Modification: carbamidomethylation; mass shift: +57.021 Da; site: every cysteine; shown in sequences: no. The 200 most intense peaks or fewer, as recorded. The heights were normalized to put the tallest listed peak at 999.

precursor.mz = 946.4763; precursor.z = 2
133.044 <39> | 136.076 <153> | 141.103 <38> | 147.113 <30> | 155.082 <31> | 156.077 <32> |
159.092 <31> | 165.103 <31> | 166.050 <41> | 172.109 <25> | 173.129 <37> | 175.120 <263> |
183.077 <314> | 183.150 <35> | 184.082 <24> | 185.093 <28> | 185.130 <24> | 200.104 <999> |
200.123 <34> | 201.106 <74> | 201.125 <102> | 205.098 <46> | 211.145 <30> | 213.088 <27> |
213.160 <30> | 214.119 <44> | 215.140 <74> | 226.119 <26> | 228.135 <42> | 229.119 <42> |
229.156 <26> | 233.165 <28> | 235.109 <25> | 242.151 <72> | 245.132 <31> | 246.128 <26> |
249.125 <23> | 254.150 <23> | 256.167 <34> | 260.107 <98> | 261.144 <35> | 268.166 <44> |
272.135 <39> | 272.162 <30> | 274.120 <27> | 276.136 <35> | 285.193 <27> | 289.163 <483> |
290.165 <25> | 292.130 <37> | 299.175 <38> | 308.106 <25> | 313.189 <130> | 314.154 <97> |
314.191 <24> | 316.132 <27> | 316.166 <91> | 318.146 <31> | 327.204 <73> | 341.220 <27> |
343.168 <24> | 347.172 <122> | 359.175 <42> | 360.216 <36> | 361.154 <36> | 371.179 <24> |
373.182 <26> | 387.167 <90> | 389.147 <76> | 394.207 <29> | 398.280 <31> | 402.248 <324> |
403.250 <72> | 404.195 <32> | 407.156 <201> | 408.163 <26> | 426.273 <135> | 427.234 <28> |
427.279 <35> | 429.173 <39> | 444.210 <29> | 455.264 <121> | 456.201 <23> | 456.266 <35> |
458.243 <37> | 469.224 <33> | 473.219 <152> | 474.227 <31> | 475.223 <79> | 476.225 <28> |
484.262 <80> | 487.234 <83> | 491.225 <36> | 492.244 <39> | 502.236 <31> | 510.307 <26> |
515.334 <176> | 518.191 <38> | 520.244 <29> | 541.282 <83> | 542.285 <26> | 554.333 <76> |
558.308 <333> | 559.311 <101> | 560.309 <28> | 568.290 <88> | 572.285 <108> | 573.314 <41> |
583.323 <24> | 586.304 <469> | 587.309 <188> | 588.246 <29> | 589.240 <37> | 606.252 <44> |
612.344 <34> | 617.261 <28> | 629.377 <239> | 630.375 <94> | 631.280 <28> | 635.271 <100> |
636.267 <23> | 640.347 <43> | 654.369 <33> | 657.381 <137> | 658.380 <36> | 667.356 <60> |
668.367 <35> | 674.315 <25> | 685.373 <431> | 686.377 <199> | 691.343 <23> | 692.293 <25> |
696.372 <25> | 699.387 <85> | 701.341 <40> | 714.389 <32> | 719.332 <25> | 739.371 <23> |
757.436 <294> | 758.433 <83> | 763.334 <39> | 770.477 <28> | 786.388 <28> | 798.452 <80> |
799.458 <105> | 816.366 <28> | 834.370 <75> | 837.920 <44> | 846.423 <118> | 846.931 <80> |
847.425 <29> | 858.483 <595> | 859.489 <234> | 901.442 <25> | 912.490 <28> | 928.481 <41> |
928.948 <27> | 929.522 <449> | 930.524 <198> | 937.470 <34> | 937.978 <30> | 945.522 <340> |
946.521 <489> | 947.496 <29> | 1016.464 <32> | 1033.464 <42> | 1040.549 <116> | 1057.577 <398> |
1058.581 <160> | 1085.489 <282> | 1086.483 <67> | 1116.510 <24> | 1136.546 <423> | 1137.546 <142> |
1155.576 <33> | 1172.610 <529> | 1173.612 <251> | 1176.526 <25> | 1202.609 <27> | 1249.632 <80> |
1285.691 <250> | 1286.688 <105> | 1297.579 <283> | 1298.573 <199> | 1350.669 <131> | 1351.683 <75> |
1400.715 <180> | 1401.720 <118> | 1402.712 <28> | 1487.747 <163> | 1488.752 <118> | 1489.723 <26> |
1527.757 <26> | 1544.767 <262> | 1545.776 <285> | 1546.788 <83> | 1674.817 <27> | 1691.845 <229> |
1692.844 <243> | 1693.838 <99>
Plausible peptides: {"AQNDITLPYLAECEVR": "strong, 90%"}
Modifications: only the fixed ones
Calculated monoisotopic mass: 1890.9146 Da
Bonds covered: 9 of 15
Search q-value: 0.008
Assignments: 200.104 = b2; 1136.546 = y9; 183.077 = b2-17; 175.120 = y1; 136.076 = imm(Y); 1137.546 = y9 iso1; 1350.669 = y11; 1249.632 = y10; 1351.683 = y11 iso1; 201.106 = b2 iso1; 837.920 = y14-18^2; 763.334 = y6; 429.173 = b4; 133.044 = imm(C(cam)); 937.470 = precursor-18^2; 937.978 = precursor-18^2 iso1; 520.244 = y8^2; 1674.817 = y14-18; 1489.723 = b13; 172.109 = a2; 184.082 = b2-17 iso1; 739.371 = b7-17

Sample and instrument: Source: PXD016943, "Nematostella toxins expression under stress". The sample under study is from Nematostella vectensis. The sample: material: whole polyps (3 females pooled); strain: North Carolina population; treatment: control (20 °C, normal conditions). Peptides were generated by digestion with trypsin. Fragmentation was carried out by HCD, with Q Exactive as the instrument.